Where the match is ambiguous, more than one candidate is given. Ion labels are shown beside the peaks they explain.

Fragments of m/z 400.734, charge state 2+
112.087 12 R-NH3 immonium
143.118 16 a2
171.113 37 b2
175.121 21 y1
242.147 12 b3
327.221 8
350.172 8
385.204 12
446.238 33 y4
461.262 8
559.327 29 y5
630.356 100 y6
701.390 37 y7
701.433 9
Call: VAALAEAR (0.99)
Modifications: none
Monoisotopic mass: 799.4552 Da
Share of listed intensity explained: 86%
Cleavages seen: 5 of 7
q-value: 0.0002
Protein match: Polyribonucleotide nucleotidyltransferase (pnp, Q8X9M3)
Taxon: Escherichia coli
Stretches of unproven order: A5-A7

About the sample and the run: A mycobacterial DNA-binding protein with a long lysine-rich intrinsically disordered region was analysed for post-translational modifications by limited trypsin proteolysis. The native mycobacterial protein was compared with a recombinant version expressed in E. coli, which lacked the lysine methylation. Digest: trypsin. The peptides were measured on TripleTOF 5600.